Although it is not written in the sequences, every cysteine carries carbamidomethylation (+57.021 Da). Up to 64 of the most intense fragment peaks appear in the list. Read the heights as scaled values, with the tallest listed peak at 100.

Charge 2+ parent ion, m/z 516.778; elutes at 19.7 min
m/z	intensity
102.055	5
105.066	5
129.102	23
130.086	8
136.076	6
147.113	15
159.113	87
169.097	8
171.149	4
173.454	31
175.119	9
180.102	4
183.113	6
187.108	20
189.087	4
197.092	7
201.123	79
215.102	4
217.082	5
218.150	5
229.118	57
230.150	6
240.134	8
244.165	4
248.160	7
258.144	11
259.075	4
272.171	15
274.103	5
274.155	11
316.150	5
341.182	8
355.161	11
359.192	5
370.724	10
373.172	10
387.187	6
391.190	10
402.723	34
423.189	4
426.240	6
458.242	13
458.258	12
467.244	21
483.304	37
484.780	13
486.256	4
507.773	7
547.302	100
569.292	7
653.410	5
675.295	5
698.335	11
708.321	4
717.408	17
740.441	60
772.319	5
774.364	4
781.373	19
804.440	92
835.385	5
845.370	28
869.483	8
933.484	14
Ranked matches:
1) VESGIPM[Oxidation]KR: 0.99
Calculated mass: 1031.5434 Da; Share of listed intensity explained: 63%; Source protein: NAD(P)H nitroreductase (SMUL_1364, A0AA86DZB4); Organism: Sulfurospirillum multivorans
Peak assignments:
imm. E 102.06
y1 175.12
int(ES-CO) 189.09
a2 201.12
int(ES) 217.08
b2 229.12
int(SGI-H2O) 240.13
int(SGI) 258.14
int(ESG) 274.10
y4(2+) 274.16
b3 316.15
b4-H2O 355.16
y7-CH4SO(2+) 370.72
b4 373.17
int(ESGI) 387.19
y7(2+) 402.72
y8-H2O(2+) 458.24
a5 458.26
y8(2+) 467.24
y4-CH4SO 483.30
prec-CH4SO(2+) 484.78
b5 486.26
prec-H2O(2+) 507.77
y4 547.30
y6-CH4SO 653.41
y6 717.41
y7-CH4SO 740.44
y7 804.44
y8-CH4SO 869.48
y8 933.48

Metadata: The study's record names Sulfurospirillum multivorans and Sulfurospirillum cavolei NBRC 109482. Sample details: material: cells; extract: crude extract, short SDS gel cleanup. Protease: trypsin. Spectra were acquired by HCD fragmentation; the instrument was Orbitrap Fusion.